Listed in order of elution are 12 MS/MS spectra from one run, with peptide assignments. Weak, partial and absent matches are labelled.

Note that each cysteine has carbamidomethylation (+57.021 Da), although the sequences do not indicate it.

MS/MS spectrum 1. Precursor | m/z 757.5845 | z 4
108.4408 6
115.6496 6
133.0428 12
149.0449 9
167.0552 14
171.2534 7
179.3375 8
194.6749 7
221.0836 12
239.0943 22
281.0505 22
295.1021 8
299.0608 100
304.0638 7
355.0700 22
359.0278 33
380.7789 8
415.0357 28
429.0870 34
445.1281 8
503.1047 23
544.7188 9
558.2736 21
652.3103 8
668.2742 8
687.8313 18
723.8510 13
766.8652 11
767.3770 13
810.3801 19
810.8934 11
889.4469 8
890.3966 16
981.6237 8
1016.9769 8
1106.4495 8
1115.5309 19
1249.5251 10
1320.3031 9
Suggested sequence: SSTEDRTEEAAACSSAASTPEGNKQGTER - fairly high, 90%
Theoretical neutral mass: 3026.3119 Da; Precursor error: -1.0 ppm; Bond coverage: 8 of 28; Protein's organism: Mus musculus
Interpreted peaks: 889.4469: y8, 1115.5309: y10, 558.2736: y10++, 652.3103: y12++, 687.8313: y13++, 766.8652: y15++, 810.3801: y16++, 890.3966: y17++, 1106.4495: b10, 133.0428: Imm-C(cam)

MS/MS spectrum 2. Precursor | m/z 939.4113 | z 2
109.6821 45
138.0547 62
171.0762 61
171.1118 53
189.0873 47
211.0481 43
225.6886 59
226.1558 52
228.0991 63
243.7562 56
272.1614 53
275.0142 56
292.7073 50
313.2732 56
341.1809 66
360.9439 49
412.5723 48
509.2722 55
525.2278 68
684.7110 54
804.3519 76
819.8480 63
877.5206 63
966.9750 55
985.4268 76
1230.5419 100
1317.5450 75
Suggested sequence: LGTSSDSGSTNTM[Oxidation]NTNFK - fairly high, 90%
Theoretical neutral mass: 1876.8109 Da; Precursor error: -1.5 ppm; Bond coverage: 5 of 17; Protein's organism: Mus musculus
Interpreted peaks: 509.2722: y4, 985.4268: y8, 1230.5419: y11, 171.1118: b2, 272.1614: b3, 341.1809: b4-H2O

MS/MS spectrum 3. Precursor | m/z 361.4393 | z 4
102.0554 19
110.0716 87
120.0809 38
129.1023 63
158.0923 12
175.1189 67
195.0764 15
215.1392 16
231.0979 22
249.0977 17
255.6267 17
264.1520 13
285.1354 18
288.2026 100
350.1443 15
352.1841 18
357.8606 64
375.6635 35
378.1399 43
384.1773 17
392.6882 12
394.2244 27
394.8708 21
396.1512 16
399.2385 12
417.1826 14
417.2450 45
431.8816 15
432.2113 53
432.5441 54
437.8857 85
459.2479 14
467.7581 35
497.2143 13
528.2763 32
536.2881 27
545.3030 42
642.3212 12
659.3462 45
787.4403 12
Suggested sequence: LEEHFKNQELR - high, 99%
Theoretical neutral mass: 1441.7314 Da; Precursor error: -2.3 ppm; Bond coverage: 8 of 10; Protein's organism: Mus musculus
Interpreted peaks: 175.1189: y1, 288.2026: y2, 417.2450: y3, 545.3030: y4, 659.3462: y5, 787.4403: y6, 394.2244: y6++, 467.7581: y7++, 536.2881: y8++, 357.8606: y8+++, 158.0923: y1-NH3, 399.2385: y3-H2O, 528.2763: y4-NH3, 264.1520: y4-H2O++, 642.3212: y5-NH3, 459.2479: y7-NH3++, 215.1392: a2, 285.1354: internal HF, 378.1399: internal EEH-H2O, 396.1512: internal EEH, 102.0554: Imm-E, 110.0716: Imm-H, 120.0809: Imm-F

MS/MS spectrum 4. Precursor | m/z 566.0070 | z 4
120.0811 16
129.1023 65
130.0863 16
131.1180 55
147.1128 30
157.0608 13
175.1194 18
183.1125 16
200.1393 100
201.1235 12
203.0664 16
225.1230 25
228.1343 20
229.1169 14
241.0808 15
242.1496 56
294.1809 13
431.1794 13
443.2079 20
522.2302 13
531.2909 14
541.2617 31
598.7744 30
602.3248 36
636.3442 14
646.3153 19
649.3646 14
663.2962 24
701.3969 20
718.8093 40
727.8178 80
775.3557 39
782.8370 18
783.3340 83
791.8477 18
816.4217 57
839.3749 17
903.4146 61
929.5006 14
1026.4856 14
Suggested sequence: AKIDM[Oxidation]SSNNGCM[Oxidation]RDPTLYR - low, 60%
Interpreted peaks: 175.1194: y1, 649.3646: y5, 200.1393: b2, 791.8477: y13-NH3++, 183.1125: b2-NH3

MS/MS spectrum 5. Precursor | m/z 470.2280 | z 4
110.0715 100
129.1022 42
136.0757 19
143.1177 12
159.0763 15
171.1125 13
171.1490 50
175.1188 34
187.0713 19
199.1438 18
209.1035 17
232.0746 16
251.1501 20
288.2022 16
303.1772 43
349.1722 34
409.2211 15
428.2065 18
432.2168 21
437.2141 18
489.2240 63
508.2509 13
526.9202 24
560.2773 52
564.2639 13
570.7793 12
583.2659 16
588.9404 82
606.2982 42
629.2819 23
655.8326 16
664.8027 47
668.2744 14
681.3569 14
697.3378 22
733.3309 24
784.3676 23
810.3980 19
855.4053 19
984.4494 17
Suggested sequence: IGELHACIEASHQEQR - high, 99%
Theoretical neutral mass: 1876.8850 Da; Precursor error: -1.1 ppm; Bond coverage: 14 of 15; Protein's organism: Mus musculus
Interpreted peaks: 175.1188: y1, 303.1772: y2, 432.2168: y3, 560.2773: y4, 697.3378: y5, 349.1722: y5++, 784.3676: y6, 855.4053: y7, 428.2065: y7++, 984.4494: y8, 629.2819: y10++, 664.8027: y11++, 733.3309: y12++, 489.2240: y12+++, 526.9202: y13+++, 588.9404: y15+++, 171.1125: b2, 143.1177: a2, 159.0763: internal AS, 187.0713: internal GE, 209.1035: internal HA, 232.0746: internal AC, 251.1501: internal LH, 437.2141: internal GELH, 110.0715: Imm-H

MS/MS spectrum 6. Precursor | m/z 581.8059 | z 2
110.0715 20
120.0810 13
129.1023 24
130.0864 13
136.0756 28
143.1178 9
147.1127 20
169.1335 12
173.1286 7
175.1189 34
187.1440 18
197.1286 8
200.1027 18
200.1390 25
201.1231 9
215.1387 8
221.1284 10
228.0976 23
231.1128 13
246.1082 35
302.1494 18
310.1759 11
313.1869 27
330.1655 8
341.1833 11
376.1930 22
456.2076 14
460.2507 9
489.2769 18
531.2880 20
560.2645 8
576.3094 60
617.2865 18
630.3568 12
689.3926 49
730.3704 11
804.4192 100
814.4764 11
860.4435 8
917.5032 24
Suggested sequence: SGTIDLSISNR - high, 99%
Theoretical neutral mass: 1161.5990 Da; Precursor error: -1.5 ppm; Bond coverage: 7 of 10
Interpreted peaks: 175.1189: y1, 376.1930: y3, 489.2769: y4, 576.3094: y5, 689.3926: y6, 804.4192: y7, 917.5032: y8, 246.1082: b3, 228.0976: b3-H2O, 341.1833: b4-H2O, 456.2076: b5-H2O, 173.1286: internal LS-CO, 187.1440: internal TI-CO, 197.1286: internal TI-H2O, 201.1231: internal LS, 215.1387: internal TI, 330.1655: internal TID

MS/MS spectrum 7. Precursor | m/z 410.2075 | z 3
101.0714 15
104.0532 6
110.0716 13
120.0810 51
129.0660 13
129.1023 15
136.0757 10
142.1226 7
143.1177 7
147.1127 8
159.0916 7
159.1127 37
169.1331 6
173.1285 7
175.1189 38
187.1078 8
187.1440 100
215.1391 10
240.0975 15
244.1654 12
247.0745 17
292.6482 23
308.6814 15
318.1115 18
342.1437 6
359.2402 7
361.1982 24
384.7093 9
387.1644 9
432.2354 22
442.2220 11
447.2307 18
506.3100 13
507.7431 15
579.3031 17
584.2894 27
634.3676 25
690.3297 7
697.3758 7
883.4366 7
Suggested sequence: TIMDALHNASR - high, 99%
Theoretical neutral mass: 1227.6030 Da; Precursor error: -1.9 ppm; Bond coverage: 7 of 10; Protein's organism: Mus musculus
Interpreted peaks: 175.1189: y1, 447.2307: y4, 584.2894: y5, 292.6482: y5++, 697.3758: y6, 384.7093: y7++, 883.4366: y8, 442.2220: y8++, 507.7431: y9++, 215.1391: b2, 187.1440: a2, 247.0745: internal MD, 318.1115: internal MDA, 104.0532: Imm-M, 110.0716: Imm-H

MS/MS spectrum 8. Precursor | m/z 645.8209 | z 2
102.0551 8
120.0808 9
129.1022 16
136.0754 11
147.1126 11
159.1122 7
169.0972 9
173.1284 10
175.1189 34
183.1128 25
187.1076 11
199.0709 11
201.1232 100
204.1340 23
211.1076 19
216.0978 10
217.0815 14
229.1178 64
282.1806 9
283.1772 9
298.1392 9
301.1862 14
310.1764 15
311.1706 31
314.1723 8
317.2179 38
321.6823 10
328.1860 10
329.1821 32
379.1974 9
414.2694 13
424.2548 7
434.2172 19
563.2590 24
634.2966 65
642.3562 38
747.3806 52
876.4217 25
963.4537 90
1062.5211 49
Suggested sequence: EVVSELAECVR - high, 99%
Theoretical neutral mass: 1289.6286 Da; Precursor error: -1.0 ppm; Bond coverage: 8 of 10; Protein's organism: Mus musculus
Interpreted peaks: 175.1189: y1, 434.2172: y3, 563.2590: y4, 634.2966: y5, 747.3806: y6, 876.4217: y7, 963.4537: y8, 1062.5211: y9, 229.1178: b2, 328.1860: b3, 211.1076: b2-H2O, 310.1764: b3-H2O, 102.0551: a1, 201.1232: a2, 159.1122: internal VS-CO, 169.0972: internal VS-H2O, 187.1076: internal VS, 199.0709: internal SE-H2O, 217.0815: internal SE, 314.1723: internal ELA

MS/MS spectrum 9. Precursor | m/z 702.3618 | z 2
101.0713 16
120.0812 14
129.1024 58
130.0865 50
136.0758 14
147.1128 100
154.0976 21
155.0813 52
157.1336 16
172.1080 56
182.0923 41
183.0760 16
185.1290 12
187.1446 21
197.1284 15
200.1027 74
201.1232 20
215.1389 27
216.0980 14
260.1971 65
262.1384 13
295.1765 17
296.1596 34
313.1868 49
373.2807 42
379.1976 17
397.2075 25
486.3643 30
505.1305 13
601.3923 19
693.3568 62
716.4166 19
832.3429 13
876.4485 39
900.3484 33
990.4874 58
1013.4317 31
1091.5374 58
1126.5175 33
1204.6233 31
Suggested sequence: QALTNCDDILIK - high, 99%
Theoretical neutral mass: 1402.7126 Da; Precursor error: -2.5 ppm; Bond coverage: 10 of 11; Protein's organism: Mus musculus
Interpreted peaks: 147.1128: y1, 260.1971: y2, 373.2807: y3, 486.3643: y4, 601.3923: y5, 716.4166: y6, 876.4485: y7, 990.4874: y8, 1091.5374: y9, 1204.6233: y10, 200.1027: b2, 313.1868: b3, 129.1024: y1-H2O, 130.0865: y1-NH3, 182.0923: b2-H2O, 183.0760: b2-NH3, 295.1765: b3-H2O, 296.1596: b3-NH3, 397.2075: b4-NH3, 900.3484: b8-H2O, 1013.4317: b9-H2O, 1126.5175: b10-H2O, 101.0713: a1, 172.1080: a2, 693.3568: parent-H2O++, 157.1336: internal AL-CO, 185.1290: internal AL, 187.1446: internal LT-CO, 197.1284: internal LT-H2O, 215.1389: internal LT, 216.0980: internal TN, 505.1305: internal NCDD

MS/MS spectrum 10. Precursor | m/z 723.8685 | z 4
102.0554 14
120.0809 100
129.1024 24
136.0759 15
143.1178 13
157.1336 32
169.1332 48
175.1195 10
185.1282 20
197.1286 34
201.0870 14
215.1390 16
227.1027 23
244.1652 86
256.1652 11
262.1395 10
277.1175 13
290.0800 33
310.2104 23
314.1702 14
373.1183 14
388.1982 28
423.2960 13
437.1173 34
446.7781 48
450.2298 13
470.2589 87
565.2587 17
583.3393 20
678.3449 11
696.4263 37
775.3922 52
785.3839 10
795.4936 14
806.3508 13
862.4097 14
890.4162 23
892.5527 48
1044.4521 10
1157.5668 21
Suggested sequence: CEM[Oxidation]PELVQHKLDDIFEPVLIPEPK - fairly high, 90%
Theoretical neutral mass: 2891.4449 Da; Precursor error: -0.0 ppm; Bond coverage: 9 of 23; Protein's organism: Mus musculus
Interpreted peaks: 244.1652: y2, 470.2589: y4, 583.3393: y5, 696.4263: y6, 795.4936: y7, 892.5527: y8, 446.7781: y8++, 290.0800: b2, 437.1173: b3, 806.3508: b13++, 129.1024: y1-H2O, 373.1183: b3-CH4SO, 169.1332: internal PV-CO, 197.1286: internal PV, 227.1027: internal PE, 277.1175: internal FE, 310.2104: internal PVL, 423.2960: internal PVLI, 102.0554: Imm-E, 120.0809: Imm-F

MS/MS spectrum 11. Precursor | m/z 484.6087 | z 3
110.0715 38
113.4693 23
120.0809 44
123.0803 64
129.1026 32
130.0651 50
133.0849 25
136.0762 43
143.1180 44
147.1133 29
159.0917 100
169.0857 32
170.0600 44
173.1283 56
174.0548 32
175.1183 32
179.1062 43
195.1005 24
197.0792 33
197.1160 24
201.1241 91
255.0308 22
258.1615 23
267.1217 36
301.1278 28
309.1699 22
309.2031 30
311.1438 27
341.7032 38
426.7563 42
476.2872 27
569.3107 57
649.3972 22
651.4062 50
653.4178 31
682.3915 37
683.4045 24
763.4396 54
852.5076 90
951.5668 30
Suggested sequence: LSNWVGILSHGLR - high, 99%
Theoretical neutral mass: 1450.8045 Da; Precursor error: -0.1 ppm; Bond coverage: 6 of 12; Protein's organism: Mus musculus
Interpreted peaks: 175.1183: y1, 569.3107: y5, 682.3915: y6, 341.7032: y6++, 852.5076: y8, 426.7563: y8++, 951.5668: y9, 476.2872: y9++, 201.1241: b2, 173.1283: a2, 110.0715: Imm-H, 159.0917: Imm-W

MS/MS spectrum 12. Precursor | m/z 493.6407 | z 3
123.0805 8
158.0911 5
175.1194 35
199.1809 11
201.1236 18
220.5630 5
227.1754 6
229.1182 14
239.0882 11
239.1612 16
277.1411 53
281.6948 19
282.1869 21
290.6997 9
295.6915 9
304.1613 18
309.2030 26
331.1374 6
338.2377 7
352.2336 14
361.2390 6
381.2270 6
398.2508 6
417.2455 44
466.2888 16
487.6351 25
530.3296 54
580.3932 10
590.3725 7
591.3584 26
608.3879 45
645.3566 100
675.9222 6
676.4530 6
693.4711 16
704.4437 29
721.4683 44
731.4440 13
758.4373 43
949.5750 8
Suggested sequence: QLRPILLDLLER - high, 99%
Theoretical neutral mass: 1477.8980 Da; Precursor error: +1.5 ppm; Bond coverage: 9 of 11; Protein's organism: Mus musculus
Interpreted peaks: 175.1194: y1, 304.1613: y2, 417.2455: y3, 530.3296: y4, 645.3566: y5, 758.4373: y6, 675.9222: y11++, 398.2508: b3, 608.3879: b5, 721.4683: b6, 361.2390: b6++, 949.5750: b8, 158.0911: y1-NH3, 381.2270: b3-NH3, 590.3725: b5-H2O, 591.3584: b5-NH3, 295.6915: b5-H2O++, 704.4437: b6-NH3, 352.2336: b6-H2O++, 466.2888: b8-H2O++, 580.3932: a5, 487.6351: parent-H2O+++, 199.1809: internal IL-CO, 201.1236: internal LD-CO, 227.1754: internal IL, 229.1182: internal LD

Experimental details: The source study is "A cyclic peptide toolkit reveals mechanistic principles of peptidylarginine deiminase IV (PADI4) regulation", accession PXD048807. Source species: Mus musculus. Conditions of this sample: strain: E14 mouse embryonic stem cells; material: cell lysate; genotype: stable expression of human PADI4; extract: cyclic peptide pull-down. The enzyme used for digestion was trypsin. Spectra were recorded on Q Exactive using HCD fragmentation.